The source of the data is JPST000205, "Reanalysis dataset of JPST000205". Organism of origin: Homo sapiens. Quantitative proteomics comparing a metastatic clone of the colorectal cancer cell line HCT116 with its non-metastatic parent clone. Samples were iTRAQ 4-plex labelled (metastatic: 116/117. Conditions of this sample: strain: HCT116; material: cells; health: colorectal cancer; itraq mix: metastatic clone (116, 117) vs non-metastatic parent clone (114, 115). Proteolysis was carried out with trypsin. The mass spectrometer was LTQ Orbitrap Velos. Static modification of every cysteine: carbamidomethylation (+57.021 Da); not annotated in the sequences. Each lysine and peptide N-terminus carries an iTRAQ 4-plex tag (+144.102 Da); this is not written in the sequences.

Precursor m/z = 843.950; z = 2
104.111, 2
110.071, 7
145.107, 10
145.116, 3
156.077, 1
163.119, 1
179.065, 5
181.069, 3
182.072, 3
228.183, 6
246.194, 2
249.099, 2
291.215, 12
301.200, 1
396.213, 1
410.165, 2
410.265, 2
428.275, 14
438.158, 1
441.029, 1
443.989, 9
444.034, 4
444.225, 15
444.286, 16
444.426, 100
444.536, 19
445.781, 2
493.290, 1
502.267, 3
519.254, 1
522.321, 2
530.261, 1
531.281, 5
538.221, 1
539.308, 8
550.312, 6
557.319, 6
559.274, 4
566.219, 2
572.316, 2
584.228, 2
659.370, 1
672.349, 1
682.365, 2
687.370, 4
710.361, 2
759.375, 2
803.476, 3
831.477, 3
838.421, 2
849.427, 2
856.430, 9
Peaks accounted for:
y1 +K 291.215
y2 +H 428.275
y3 +E 557.319
y4 +D 672.349
y5 +S 759.375
y6 +P 856.430
b3 +HGG 396.213
b4 +Y 559.274
b5 +K 831.477
y2-H2O 410.265
y3-H2O 539.308
y6-H2O 838.421
a4 531.281
a5 803.476
internal GYK 493.290
internal GGYK 550.312
internal PSDEH 566.219
internal KPSD 572.316
imm H 110.071
First choice: HGGYKPSDEHK [99%]
Formula: C66[13C]9H115N20[15N]3O21
Calculated monoisotopic mass: 1685.8851 Da
From protein: Creatine kinase B-type (CKB, P12277)
Protein positions: 97-107
Order not fixed by the main ion series: H1-G3